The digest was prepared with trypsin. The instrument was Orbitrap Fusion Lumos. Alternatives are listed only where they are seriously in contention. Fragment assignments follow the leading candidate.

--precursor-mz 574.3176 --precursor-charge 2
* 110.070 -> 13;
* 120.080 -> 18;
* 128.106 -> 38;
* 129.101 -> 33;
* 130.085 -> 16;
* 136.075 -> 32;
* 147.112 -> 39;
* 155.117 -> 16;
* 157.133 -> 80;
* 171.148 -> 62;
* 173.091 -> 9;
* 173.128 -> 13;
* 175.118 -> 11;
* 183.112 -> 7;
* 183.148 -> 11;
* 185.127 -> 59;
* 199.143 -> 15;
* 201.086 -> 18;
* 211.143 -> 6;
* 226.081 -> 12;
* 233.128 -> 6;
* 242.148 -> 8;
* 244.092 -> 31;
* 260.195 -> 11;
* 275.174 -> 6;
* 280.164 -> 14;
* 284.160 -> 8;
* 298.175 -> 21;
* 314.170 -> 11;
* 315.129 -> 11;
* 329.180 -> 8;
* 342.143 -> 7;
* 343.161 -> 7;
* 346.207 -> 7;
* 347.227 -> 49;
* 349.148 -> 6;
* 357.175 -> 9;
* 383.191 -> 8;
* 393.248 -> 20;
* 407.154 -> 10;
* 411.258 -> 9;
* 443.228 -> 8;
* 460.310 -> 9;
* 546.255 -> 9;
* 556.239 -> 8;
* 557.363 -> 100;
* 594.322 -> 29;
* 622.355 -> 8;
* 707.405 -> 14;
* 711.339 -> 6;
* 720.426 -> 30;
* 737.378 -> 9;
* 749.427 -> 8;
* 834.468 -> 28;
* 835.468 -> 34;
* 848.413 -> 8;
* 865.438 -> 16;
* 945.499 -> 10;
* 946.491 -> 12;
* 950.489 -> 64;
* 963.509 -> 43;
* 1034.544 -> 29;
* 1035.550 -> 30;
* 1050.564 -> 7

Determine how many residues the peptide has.
10 residues.

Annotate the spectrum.
147.112 y1 +K | 260.195 y2 +I | 347.227 y3 +S | 460.310 y4 +I | 557.363 y5 +P | 720.426 y6 +Y | 834.468 y7 +N | 963.509 y8 +E | 1034.544 y9 +A | 185.127 b2 +LA | 314.170 b3 +E | 129.101 y1-H2O | 130.085 y1-NH3 | 945.499 y8-H2O | 946.491 y8-NH3 | 157.133 a2 | 173.091 int AE-CO | 183.148 int PI-CO | 201.086 int AE | 211.143 int PI | 226.081 int EN-H2O | 244.092 int EN | 280.164 int PIS-H2O | 298.175 int PIS | 315.129 int AEN | 407.154 int ENY | 411.258 int PISI | 136.075 imm. Y | 1035.550 y9 isotope

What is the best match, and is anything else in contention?
1) LAENYPISIK: 0.99
Probable co-eluting peptide: VVDGALGGSFVK [z=2] - 199.143 b2 | 393.248 y3 | 594.322 y6 | 707.405 y7 | 835.468 y9 | 950.489 y10